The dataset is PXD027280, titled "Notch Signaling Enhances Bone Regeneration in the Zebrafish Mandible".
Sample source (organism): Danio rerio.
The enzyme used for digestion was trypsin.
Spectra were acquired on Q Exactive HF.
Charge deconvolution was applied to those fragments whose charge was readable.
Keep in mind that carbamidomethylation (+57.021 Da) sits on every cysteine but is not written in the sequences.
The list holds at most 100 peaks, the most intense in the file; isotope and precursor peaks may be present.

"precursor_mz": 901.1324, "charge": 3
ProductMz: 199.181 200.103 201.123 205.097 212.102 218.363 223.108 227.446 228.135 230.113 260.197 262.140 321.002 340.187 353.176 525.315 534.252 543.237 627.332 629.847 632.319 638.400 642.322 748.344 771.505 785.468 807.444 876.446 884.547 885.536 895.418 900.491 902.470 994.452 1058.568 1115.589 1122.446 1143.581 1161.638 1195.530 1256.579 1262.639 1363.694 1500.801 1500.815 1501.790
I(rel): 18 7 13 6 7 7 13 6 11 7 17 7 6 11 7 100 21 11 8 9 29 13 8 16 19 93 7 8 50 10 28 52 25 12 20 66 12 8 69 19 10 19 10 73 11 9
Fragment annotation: {"260.197": "y2", "771.505": "y7", "1058.568": "y10", "1115.589": "y11", "1262.639": "y12", "1363.694": "y13", "642.322": "b6"}
Ranking:
1) VSLNNNPVSWVQTFGDGDGLDLLLK | 90%
Mass error: -0.2 ppm
Explained intensity: 16%
Cleavages seen: 7 of 24
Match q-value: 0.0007
Source protein: Protein diaphanous homolog 1 isoform X1 (diaph1, A0AC58H989)
Residues: 167-191
Taxon: Danio rerio
Measured neutral mass: 2700.375 Da
Stretches of unproven order: V1-N6, P7-Q12, D16-D18, G19-L23, L24-K25